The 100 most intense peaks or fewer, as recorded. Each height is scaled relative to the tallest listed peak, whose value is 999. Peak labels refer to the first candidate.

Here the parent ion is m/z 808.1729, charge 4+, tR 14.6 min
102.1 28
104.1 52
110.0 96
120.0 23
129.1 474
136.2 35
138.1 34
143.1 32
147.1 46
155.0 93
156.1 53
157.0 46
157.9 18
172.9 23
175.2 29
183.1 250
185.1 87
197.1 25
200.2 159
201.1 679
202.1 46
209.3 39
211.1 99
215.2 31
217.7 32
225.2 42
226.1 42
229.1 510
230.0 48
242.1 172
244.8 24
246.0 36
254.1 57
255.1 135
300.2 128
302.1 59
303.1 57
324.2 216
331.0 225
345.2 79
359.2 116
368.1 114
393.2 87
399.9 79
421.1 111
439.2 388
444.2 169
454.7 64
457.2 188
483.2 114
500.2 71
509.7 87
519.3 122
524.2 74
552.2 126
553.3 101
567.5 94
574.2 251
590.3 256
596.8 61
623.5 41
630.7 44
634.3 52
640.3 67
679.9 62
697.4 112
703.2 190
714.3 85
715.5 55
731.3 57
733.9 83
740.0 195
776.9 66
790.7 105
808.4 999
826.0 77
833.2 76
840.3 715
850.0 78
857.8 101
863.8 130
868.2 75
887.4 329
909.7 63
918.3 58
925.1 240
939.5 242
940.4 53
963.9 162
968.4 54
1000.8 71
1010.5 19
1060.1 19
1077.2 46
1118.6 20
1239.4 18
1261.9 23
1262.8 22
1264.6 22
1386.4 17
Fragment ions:
* 359.2 = y3+
* 519.3 = y4+
* 590.3 = y5+
* 703.2 = y6+
* 840.3 = y7+
* 939.5 = y8+
* 1010.5 = y9+
* 574.2 = y10++
* 868.2 = y15++
* 918.3 = y16++
* 887.4 = y25+++
* 925.1 = y26+++
* 229.1 = b2+
* 457.2 = b4+
* 1264.6 = b24++
* 211.1 = b2-H2O+
* 324.2 = b3-H2O+
* 439.2 = b4-H2O+
* 552.2 = b5-H2O+
* 102.1 = a1+
* 201.1 = a2+
* 863.8 = b17++ or y24+++
* 104.1 = imm M
* 110.0 = imm H
* 940.4 = y8+ isotope
Interpretation: EVLDIAAGMIKPGVTTEEIDHAVHLAC[Carbamidomethyl]IAR 99%
Elemental formula: C140H233N39O44S2
Monoisotopic mass: 3228.6635 Da
Cleavages seen: 13 of 29
Observed mass: 3228.662 Da
Residues whose order the peaks leave open: E1-V2, L3-D4, A6-V14, T16-D20, I28-R30

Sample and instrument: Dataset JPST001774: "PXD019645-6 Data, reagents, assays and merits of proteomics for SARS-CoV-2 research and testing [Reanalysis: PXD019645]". The data also support Vero E6 genome annotation and spectral libraries for DIA and PRM assays of viral proteins. Peptides were generated by digestion with trypsin. Instrument = Orbitrap Fusion Lumos. Fragment tolerance: 0.5 m/z.